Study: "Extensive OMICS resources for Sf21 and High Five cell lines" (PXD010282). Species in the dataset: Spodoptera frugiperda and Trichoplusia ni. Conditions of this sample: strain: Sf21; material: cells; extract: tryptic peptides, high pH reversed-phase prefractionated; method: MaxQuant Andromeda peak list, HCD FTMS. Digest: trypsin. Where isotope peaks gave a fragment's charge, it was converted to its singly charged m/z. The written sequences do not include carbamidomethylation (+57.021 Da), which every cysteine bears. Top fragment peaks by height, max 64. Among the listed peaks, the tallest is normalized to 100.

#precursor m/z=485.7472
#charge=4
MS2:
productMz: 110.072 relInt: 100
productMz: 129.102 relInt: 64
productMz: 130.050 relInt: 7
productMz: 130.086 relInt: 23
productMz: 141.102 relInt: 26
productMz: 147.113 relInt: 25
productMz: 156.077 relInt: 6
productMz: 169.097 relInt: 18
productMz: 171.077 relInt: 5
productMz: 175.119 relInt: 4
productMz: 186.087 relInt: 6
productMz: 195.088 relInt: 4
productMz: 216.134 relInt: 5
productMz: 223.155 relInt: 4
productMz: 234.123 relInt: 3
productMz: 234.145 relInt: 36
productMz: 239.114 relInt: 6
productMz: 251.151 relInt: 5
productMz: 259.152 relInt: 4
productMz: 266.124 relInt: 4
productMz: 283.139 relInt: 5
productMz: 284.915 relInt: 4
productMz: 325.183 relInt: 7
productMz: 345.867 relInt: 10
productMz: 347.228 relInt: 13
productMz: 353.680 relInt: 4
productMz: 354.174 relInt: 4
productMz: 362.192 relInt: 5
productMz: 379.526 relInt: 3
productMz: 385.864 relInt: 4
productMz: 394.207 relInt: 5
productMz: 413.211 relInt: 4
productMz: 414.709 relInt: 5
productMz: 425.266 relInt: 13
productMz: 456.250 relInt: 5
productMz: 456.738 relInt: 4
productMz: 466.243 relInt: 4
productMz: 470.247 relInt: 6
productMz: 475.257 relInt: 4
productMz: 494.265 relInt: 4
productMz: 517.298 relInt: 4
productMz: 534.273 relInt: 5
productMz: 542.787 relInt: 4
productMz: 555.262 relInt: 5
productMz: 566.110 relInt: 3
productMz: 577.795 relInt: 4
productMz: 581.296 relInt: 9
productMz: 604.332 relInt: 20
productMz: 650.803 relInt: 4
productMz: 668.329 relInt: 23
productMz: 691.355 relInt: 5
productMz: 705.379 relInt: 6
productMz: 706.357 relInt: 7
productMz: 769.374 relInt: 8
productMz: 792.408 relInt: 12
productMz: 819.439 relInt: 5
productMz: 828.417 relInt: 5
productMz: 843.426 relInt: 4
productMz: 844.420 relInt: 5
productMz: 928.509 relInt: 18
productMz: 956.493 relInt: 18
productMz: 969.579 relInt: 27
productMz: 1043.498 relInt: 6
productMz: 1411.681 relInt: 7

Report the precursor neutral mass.
Result 1938.960 Da; calc: (m/z − 1.00728) × 4.

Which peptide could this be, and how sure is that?
KPANASHLHQSTSSM(+15.99)LSK, probability 99%

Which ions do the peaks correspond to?
147.113 y1+, 234.145 y2+, 347.228 y3+, 494.265 y4+, 581.296 y5+, 668.329 y6+, 769.374 y7+, 706.357 b7+, 353.680 b7++, 819.439 b8+, 956.493 b9+, 542.787 b10++, 362.192 b10+++, 129.102 y1-H2O+, 130.086 y1-NH3+, 216.134 y2-H2O+, 517.298 y5-CH4SO+, 604.332 y6-CH4SO+, 705.379 y7-CH4SO+, 792.408 y8-CH4SO+, 394.207 b4-NH3+, 470.247 b9-NH3++, 534.273 b10-NH3++, 577.795 b11-NH3++, 928.509 a9+, 141.102 int PA-CO, 169.097 int PA, 186.087 int AN, 223.155 int HL-CO, 251.151 int HL, 266.124 int HQ, 283.139 int PAN, 354.174 int PANA, 466.243 int LHQS, 110.072 Imm-H

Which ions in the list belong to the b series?
b7, b8, b9 and b10.

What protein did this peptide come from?
Uncharacterized protein LOC118269193 isoform X1 (LOC118269193, A0A9R0D4M7, Spodoptera frugiperda), residues 163 to 180; number of other genes with the same peptide: 1.

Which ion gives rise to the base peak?
Assignment for m/z 110.072: Imm-H, i.e. the immonium ion of histidine.

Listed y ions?
y1, y2, y3, y4, y5, y6 and y7.